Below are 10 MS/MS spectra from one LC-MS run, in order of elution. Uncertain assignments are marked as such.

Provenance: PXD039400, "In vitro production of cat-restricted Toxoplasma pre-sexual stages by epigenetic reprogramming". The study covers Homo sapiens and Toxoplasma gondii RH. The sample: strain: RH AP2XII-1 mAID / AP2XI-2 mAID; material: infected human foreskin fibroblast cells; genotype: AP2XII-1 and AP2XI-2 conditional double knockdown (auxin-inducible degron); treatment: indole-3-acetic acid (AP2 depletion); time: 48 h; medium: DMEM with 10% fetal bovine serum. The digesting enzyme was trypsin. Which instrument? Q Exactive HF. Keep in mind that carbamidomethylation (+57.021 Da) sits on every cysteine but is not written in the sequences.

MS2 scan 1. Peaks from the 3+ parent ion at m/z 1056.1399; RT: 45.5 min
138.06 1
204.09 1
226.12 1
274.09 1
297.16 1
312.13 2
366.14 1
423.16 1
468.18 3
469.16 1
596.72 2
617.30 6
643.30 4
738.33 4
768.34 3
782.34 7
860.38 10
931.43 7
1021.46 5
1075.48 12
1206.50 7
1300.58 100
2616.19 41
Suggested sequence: GGNGAEPQAPESQPTQSTQPQGSAGADQEGGAR via the M+1 peak
Estimated confidence: 25%
Alternatives: GGNGAEPQAPESQ(deam)PTQSTQPQGSAGADQEGGAR (15%); GGNGAEPQAPESQPTQ(deam)STQPQGSAGADQEGGAR (5%); GGNGAEPQAPESQPTQSTQ(deam)PQGSAGADQEGGAR (5%)
The extra dalton could be deamidation or an isotope peak.
Ion assignments for the first candidate: 617.30 -> y6, 860.38 -> y9, 1075.48 -> y12, 1300.58 -> y14, 782.34 -> b9, 1206.50 -> b13-NH3, 226.12 -> internal-PQ, 297.16 -> internal-PQA

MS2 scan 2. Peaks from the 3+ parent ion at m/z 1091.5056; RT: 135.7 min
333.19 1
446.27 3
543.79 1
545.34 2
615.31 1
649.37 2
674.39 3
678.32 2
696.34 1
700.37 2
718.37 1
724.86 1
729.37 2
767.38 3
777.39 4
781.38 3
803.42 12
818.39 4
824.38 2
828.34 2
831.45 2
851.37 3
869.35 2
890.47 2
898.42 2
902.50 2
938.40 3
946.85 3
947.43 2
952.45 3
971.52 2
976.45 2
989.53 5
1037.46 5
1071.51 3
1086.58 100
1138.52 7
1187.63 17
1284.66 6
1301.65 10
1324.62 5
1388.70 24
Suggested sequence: SLSPSSHAGQADSVEDDEASNTPSVEEVLTGR via the M+1 peak
Estimated confidence: 99%
Alternatives: n/a
Ion assignments: 333.19 -> y3, 446.27 -> y4, 545.34 -> y5, 674.39 -> y6, 803.42 -> y7, 902.50 -> y8, 989.53 -> y9, 1086.58 -> y10, 543.79 -> y10++, 1187.63 -> y11, 1301.65 -> y12, 1388.70 -> y13, 696.34 -> b7, 767.38 -> b8, 824.38 -> b9, 952.45 -> b10, 1138.52 -> b12, 1324.62 -> b14, 971.52 -> y9-H2O, 1284.66 -> y12-NH3, 678.32 -> b7-H2O

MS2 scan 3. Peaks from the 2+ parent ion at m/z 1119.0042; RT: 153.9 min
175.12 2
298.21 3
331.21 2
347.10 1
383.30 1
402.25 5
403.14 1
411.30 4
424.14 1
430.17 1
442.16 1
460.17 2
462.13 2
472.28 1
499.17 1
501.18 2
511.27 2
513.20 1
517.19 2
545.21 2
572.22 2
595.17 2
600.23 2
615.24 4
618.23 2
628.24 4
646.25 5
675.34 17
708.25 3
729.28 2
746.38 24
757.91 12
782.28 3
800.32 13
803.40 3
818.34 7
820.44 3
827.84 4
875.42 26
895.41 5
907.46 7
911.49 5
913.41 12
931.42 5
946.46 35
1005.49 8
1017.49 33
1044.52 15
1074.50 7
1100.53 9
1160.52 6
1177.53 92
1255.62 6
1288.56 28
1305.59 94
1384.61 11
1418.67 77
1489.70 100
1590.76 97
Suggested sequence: TDGEGWTALQCAAEAGSEAGVR via the M+1 peak
Estimated confidence: 99%
Alternatives: n/a
Ion assignments: 175.12 -> y1, 331.21 -> y3, 402.25 -> y4, 675.34 -> y7, 746.38 -> y8, 875.42 -> y9, 946.46 -> y10, 1017.49 -> y11, 1177.53 -> y12, 1305.59 -> y13, 1418.67 -> y14, 1489.70 -> y15, 1590.76 -> y16, 403.14 -> b4, 460.17 -> b5, 646.25 -> b6, 818.34 -> b8, 931.42 -> b9, 1160.52 -> y12-NH3, 1288.56 -> y13-NH3, 442.16 -> b5-H2O, 628.24 -> b6-H2O, 729.28 -> b7-H2O, 800.32 -> b8-H2O, 913.41 -> b9-H2O, 430.17 -> internal-GEGW

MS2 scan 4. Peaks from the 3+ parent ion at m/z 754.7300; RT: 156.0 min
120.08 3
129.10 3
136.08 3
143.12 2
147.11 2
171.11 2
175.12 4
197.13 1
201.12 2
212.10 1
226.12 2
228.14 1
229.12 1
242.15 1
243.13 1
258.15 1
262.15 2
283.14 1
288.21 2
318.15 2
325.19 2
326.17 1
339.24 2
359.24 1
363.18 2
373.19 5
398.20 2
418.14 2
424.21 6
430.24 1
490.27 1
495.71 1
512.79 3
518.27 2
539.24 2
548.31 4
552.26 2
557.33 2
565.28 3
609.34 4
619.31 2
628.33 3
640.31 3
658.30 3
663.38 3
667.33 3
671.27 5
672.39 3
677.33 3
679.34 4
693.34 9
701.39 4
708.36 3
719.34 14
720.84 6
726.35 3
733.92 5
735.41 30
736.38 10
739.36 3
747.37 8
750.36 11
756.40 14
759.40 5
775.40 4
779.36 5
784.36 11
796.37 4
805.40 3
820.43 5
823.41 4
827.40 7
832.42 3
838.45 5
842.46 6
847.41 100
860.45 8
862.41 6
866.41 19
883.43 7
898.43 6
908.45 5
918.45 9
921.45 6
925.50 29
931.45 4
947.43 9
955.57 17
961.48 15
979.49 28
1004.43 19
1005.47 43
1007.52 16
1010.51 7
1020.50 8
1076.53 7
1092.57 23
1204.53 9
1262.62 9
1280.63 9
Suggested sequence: ATEAIKEVLSAAASAPGQSAMTR via the M+2 peak
Estimated confidence: 90%
Alternatives: n/a
Ion assignments: 175.12 -> y1, 565.28 -> y5, 283.14 -> y5++, 693.34 -> y6, 750.36 -> y7, 847.41 -> y8, 424.21 -> y8++, 918.45 -> y9, 1005.47 -> y10, 1076.53 -> y11, 759.40 -> y16++, 842.46 -> b8, 726.35 -> b7-NH3, 512.79 -> b10-H2O++, 548.31 -> b11-H2O++, 226.12 -> internal-APG

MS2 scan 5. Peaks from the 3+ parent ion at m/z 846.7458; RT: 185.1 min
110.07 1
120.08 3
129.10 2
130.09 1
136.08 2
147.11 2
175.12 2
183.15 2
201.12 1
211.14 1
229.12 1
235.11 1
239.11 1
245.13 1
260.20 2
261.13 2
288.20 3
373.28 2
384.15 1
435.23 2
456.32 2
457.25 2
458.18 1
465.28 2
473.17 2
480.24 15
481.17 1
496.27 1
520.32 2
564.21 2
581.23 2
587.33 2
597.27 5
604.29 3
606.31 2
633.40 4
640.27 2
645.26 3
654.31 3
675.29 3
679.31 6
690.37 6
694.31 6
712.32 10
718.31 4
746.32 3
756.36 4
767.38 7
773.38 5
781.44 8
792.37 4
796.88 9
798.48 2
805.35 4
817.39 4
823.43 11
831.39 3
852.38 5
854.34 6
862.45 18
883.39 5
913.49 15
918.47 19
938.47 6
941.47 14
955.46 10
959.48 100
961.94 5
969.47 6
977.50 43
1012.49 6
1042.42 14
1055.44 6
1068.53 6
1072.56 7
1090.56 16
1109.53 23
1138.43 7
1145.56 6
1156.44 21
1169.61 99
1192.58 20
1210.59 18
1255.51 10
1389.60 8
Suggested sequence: VSFSCGTDMGNVLPLPGDNNTITK via the M+1 peak
Estimated confidence: 90%
Alternatives: n/a
Ion assignments: 147.11 -> y1, 690.37 -> y6, 959.48 -> y9, 480.24 -> y9++, 1072.56 -> y10, 1169.61 -> y11, 581.23 -> b5, 854.34 -> b8, 1156.44 -> b11, 1255.51 -> b12, 129.10 -> y1-H2O, 130.09 -> y1-NH3, 941.47 -> y9-H2O, 1138.43 -> b11-H2O, 183.15 -> internal-LP-CO, 211.14 -> internal-LP, 235.11 -> internal-SF, 120.08 -> imm(F)

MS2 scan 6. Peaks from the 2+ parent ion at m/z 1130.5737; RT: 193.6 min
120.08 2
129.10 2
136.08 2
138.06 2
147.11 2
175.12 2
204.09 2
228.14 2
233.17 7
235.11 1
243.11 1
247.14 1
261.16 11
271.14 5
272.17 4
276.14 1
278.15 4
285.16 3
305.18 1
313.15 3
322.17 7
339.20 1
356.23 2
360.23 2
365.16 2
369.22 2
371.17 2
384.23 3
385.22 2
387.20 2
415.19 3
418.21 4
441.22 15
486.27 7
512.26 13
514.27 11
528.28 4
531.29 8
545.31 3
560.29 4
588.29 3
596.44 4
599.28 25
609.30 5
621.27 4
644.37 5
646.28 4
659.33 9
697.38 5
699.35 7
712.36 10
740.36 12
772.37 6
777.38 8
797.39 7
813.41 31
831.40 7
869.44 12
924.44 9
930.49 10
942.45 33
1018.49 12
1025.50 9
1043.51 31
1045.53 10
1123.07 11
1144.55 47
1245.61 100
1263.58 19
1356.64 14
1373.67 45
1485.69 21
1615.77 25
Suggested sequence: IFVGNLNQQTTTETLSAYMK via the M+1 peak
Estimated confidence: 99%
Alternatives: n/a
Ion assignments: 147.11 -> y1, 278.15 -> y2, 441.22 -> y3, 512.26 -> y4, 599.28 -> y5, 712.36 -> y6, 813.41 -> y7, 942.45 -> y8, 1043.51 -> y9, 1144.55 -> y10, 1245.61 -> y11, 1373.67 -> y12, 1615.77 -> y14, 261.16 -> b2, 360.23 -> b3, 531.29 -> b5, 644.37 -> b6, 129.10 -> y1-H2O, 924.44 -> y8-H2O, 1025.50 -> y9-H2O, 1356.64 -> y12-NH3, 514.27 -> b5-NH3, 869.44 -> b8-NH3, 233.17 -> a2, 228.14 -> internal-NL, 235.11 -> internal-AY, 243.11 -> internal-NQ, 247.14 -> internal-FV, 271.14 -> internal-VGN, 285.16 -> internal-GNL, 371.17 -> internal-NQQ, 384.23 -> internal-VGNL, 418.21 -> internal-FVGN, 120.08 -> imm(F), 136.08 -> imm(Y)

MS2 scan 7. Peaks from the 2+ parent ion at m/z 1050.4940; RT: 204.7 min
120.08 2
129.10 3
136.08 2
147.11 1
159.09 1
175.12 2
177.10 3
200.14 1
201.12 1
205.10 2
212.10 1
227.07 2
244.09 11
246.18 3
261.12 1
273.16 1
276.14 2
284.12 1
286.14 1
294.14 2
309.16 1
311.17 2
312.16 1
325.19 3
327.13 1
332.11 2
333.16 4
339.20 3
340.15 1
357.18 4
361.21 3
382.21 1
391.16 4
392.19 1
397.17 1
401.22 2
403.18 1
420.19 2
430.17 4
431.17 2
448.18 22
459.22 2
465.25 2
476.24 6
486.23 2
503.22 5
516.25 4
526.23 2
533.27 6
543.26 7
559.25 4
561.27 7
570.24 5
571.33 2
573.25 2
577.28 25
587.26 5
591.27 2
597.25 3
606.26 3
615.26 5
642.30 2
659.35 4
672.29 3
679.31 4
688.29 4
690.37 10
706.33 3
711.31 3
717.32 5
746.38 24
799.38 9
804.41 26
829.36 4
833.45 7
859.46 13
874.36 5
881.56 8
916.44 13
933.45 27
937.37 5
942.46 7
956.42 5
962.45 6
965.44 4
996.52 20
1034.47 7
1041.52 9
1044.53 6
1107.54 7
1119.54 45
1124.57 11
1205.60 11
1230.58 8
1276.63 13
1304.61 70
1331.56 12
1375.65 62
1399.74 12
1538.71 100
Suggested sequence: GFQDIYAGQWENITDDVK via the M+1 peak
Estimated confidence: 99%
Alternatives: n/a
Ion assignments: 147.11 -> y1, 246.18 -> y2, 361.21 -> y3, 476.24 -> y4, 577.28 -> y5, 690.37 -> y6, 804.41 -> y7, 933.45 -> y8, 1119.54 -> y9, 1304.61 -> y11, 1375.65 -> y12, 1538.71 -> y13, 205.10 -> b2, 333.16 -> b3, 448.18 -> b4, 561.27 -> b5, 129.10 -> y1-H2O, 430.17 -> b4-H2O, 543.26 -> b5-H2O, 706.33 -> b6-H2O, 177.10 -> a2, 420.19 -> a4, 533.27 -> a5, 244.09 -> internal-QD, 276.14 -> internal-FQ, 332.11 -> internal-TDD, 357.18 -> internal-QDI, 391.16 -> internal-FQD, 120.08 -> imm(F), 136.08 -> imm(Y)

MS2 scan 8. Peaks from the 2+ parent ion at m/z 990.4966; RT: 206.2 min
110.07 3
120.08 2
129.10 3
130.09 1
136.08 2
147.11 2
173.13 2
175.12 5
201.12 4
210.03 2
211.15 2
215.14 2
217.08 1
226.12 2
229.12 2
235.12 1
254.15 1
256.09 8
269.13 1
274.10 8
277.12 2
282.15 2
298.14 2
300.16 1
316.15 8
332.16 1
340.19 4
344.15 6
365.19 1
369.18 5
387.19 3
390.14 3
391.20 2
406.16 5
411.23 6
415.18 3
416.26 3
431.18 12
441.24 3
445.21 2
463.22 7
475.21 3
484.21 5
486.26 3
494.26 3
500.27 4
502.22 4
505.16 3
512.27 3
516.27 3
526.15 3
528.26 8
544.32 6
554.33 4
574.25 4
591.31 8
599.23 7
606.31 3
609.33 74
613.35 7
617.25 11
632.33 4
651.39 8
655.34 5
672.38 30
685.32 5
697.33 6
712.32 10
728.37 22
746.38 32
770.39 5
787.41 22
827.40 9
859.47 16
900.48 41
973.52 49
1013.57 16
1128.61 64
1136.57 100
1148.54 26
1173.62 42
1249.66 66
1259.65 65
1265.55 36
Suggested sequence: DASLDDIIYNLHPTYTK via the M+1 peak
Estimated confidence: 99%
Alternatives: n/a
Ion assignments: 147.11 -> y1, 411.23 -> y3, 512.27 -> y4, 609.33 -> y5, 746.38 -> y6, 859.47 -> y7, 1136.57 -> y9, 1249.66 -> y10, 274.10 -> b3, 387.19 -> b4, 502.22 -> b5, 617.25 -> b6, 129.10 -> y1-H2O, 130.09 -> y1-NH3, 494.26 -> y4-H2O, 591.31 -> y5-H2O, 728.37 -> y6-H2O, 256.09 -> b3-H2O, 369.18 -> b4-H2O, 484.21 -> b5-H2O, 599.23 -> b6-H2O, 173.13 -> internal-SL-CO, 201.12 -> internal-SL, 229.12 -> internal-LD, 235.12 -> internal-HP, 298.14 -> internal-SLD-H2O, 316.15 -> internal-SLD, 344.15 -> internal-LDD, 391.20 -> internal-IYN, 431.18 -> internal-SLDD, 463.22 -> internal-PTYT, 528.26 -> internal-YNLH, 110.07 -> imm(H), 136.08 -> imm(Y)

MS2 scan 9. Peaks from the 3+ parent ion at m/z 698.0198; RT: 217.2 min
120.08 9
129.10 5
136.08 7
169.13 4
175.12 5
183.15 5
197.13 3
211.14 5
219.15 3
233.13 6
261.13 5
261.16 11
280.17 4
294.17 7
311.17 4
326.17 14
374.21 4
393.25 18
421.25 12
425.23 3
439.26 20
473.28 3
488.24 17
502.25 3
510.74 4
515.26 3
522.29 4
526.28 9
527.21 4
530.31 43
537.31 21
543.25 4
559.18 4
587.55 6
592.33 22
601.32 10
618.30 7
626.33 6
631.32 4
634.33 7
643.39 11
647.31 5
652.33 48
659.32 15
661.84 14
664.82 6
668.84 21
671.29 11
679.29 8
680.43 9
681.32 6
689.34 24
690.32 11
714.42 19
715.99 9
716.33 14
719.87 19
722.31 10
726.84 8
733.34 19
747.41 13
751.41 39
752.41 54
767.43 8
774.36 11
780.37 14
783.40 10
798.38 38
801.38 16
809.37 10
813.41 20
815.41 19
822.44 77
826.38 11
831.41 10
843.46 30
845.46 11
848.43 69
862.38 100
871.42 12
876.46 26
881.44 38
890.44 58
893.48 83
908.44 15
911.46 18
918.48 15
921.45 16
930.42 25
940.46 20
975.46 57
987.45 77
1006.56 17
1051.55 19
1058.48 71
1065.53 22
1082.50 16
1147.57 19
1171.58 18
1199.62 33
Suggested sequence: NPVEQWHQDLEAIGGQLR via the M+2 peak
Estimated confidence: 65%
Alternatives: N(deam)PVEQWHQDLEAIGGQLR via the M+1 peak (10%)
The extra dalton could be deamidation or an isotope peak.
Ion assignments for the first candidate: 175.12 -> y1, 473.28 -> y4, 530.31 -> y5, 643.39 -> y6, 714.42 -> y7, 843.46 -> y8, 1199.62 -> y11, 668.84 -> y12++, 890.44 -> y15++, 311.17 -> b3, 881.44 -> y15-H2O++

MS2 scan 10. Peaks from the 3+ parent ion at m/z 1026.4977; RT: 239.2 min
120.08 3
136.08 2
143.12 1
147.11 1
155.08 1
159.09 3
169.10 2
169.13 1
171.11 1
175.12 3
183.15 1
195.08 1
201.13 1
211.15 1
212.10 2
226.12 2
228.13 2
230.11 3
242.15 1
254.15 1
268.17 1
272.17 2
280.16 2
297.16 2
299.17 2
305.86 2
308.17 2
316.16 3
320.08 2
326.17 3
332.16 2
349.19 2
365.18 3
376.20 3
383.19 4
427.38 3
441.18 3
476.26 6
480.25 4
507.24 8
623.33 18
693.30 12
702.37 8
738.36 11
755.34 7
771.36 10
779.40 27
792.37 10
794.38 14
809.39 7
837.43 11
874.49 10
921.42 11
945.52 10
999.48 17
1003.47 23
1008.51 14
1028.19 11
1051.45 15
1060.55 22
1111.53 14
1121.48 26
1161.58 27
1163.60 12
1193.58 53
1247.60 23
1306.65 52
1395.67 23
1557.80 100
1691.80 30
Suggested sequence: TQGGNPAFVAQHISM(ox)EQADQLVDFGFPR via the M+1 peak
Estimated confidence: 90%
Alternatives: n/a
Ion assignments: 175.12 -> y1, 272.17 -> y2, 476.26 -> y4, 623.33 -> y5, 738.36 -> y6, 837.43 -> y7, 1193.58 -> y10, 1003.47 -> y17++, 1395.67 -> y25++, 230.11 -> b2, 1060.55 -> y9-H2O, 1247.60 -> y11-NH3, 1691.80 -> y15-CH4SO, 212.10 -> b2-H2O, 441.18 -> b5-NH3, 755.34 -> b8-H2O, 1111.53 -> b21-H2O++, 299.17 -> internal-VAQ, 316.16 -> internal-PAF, 120.08 -> imm(F)